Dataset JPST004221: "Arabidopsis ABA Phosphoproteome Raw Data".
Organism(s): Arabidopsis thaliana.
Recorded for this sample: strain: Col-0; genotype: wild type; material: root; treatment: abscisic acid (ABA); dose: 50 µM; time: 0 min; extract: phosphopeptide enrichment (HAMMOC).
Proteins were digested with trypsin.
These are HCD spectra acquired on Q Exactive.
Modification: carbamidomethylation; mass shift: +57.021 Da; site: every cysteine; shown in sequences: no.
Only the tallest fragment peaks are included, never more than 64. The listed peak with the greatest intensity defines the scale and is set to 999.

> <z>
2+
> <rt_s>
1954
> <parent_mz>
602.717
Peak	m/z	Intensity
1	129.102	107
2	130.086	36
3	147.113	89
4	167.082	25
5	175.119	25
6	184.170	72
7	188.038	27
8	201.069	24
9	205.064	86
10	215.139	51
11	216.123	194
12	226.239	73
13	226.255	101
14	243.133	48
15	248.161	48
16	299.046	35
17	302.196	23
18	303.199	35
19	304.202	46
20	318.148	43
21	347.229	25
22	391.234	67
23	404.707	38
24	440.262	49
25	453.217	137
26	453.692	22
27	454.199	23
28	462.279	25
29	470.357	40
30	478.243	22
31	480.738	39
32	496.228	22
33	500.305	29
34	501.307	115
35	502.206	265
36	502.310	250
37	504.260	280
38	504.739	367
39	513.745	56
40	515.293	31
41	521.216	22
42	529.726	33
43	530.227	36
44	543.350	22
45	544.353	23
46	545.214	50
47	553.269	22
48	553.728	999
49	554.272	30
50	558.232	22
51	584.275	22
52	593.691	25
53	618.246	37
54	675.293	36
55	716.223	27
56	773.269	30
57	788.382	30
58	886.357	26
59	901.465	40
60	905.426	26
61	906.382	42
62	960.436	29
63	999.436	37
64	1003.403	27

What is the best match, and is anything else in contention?
1) MS[Phospho]PNHS[Phospho]PFK	0.99

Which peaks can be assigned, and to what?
{"y1-H2O": 129.102, "y1-NH3": 130.086, "y1": 147.113, "b2-H3PO4": 201.069, "b2": 299.046, "y3": 391.234, "y7-H3PO4²⁺": 404.707, "y7²⁺": 453.692, "p-H3PO4²⁺": 553.728, "y4": 558.232, "b6-H3PO4": 716.223, "y7": 906.382}

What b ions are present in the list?
b2.

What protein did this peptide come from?
Serine/arginine-rich splicing factor RS40 (RS40, P92965), residues 277 to 285 (not unique: other genes encoding it, 4).

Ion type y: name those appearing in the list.
y1, y3, y4 and y7.

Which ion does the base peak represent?
The annotation at m/z 553.728 is p-H3PO4²⁺, which stands for the whole peptide after loss of phosphoric acid.